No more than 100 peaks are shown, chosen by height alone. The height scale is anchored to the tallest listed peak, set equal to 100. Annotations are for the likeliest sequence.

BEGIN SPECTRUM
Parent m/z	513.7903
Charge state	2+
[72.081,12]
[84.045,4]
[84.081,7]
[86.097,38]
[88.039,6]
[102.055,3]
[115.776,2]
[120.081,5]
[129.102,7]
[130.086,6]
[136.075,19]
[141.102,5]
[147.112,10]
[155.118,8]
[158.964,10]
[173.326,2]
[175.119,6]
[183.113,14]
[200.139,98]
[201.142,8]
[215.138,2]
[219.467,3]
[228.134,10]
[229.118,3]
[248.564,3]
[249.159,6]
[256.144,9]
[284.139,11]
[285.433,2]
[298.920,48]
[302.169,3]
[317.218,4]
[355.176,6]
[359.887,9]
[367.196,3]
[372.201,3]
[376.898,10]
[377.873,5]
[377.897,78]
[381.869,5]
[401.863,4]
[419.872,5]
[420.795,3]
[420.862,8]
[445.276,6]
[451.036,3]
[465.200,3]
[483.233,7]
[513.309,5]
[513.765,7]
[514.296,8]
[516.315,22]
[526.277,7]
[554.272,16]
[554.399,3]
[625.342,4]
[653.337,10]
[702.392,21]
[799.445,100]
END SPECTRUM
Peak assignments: 72.081 Imm-V, 84.045 Imm-Q-NH3, 84.081 Imm-K-NH3, 86.097 Imm-L/I, 129.102 y1-H2O, 130.086 y1-NH3, 147.112 y1, 200.139 a2, 201.142 a2 M+1, 228.134 b2, 256.144 int(PW-CO), 284.139 int(PW), 317.218 y3, 355.176 int(PWA), 445.276 y4, 483.233 int(PWAQ), 516.315 y5, 554.272 int(PWAQA), 653.337 int(PWAQAV), 702.392 y6, 799.445 y7
Ranked matches:
1) NIPWAQAVK | 99%
Formula: C48H75N13O12; Calculated monoisotopic mass: 1025.5658 Da; Intensity explained: 56%; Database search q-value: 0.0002; Protein match: Sulfurtransferase (NVIE_000340, A0A060HM05); Position in protein: 225-233; Taxon: Nitrososphaera viennensis; Order not shown by the fragments: N1-I2, A7-V8

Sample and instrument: The sample under study is from Nitrososphaera viennensis EN76. The sample: strain: EN76; material: membrane fraction; medium: freshwater medium with ammonium chloride and pyruvate; setting: continuous bioreactor culture; extract: n-dodecyl-beta-D-maltoside solubilised membrane proteins, gel bands. Proteolytic enzyme: trypsin. Note that the instrument was Q Exactive HF. These are deconvoluted peaks, so an ion of higher charge, the precursor included, can appear at its 1+ m/z.